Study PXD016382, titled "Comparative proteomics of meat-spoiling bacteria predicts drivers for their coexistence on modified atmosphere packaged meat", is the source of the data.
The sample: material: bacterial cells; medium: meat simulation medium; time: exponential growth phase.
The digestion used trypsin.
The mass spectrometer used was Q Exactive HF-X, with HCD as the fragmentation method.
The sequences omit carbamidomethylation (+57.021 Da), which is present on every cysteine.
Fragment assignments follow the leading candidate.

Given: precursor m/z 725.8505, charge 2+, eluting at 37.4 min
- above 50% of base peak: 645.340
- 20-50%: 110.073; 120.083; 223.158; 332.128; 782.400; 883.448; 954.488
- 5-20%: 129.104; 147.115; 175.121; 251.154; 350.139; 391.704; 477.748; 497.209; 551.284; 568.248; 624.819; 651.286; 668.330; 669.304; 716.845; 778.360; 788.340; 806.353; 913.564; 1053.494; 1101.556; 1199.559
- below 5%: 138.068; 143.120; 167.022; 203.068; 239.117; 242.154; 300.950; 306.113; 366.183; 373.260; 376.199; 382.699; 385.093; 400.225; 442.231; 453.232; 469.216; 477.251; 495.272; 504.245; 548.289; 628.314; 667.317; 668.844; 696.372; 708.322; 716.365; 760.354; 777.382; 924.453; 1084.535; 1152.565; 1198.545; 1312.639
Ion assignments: y1 175.121, y3 376.199, y4 477.251, y5 548.289, y6 645.340, y7 782.400, y7++ 391.704, y8 883.448, y8++ 442.231, y9 954.488, y9++ 477.748, y10 1101.556, y10++ 551.284, y11++ 624.819, y12++ 668.330, b2 203.068, b3 350.139, b4 497.209, b5 568.248, b6 669.304, b7 806.353, y6-NH3 628.314, y7-H2O++ 382.699, y10-NH3 1084.535, b3-H2O 332.128, b6-H2O 651.286, b7-H2O 788.340, a4 469.216, a7 778.360, precursor-H2O++ 716.845, int(TH) 239.117, int(FFA) 366.183, imm. H 110.073, imm. F 120.083
Proposed sequence: DSFFATHPATSNR
ID confidence: 0.99
Elemental formula: C63H91N19O21; Share of listed intensity explained: 75%; Cleavages seen: 11 of 12; Source protein: Protease HtpX homolog (htpX, A0AAW9JVF6); Protein positions: 281-293; Measured neutral mass: 1449.686 Da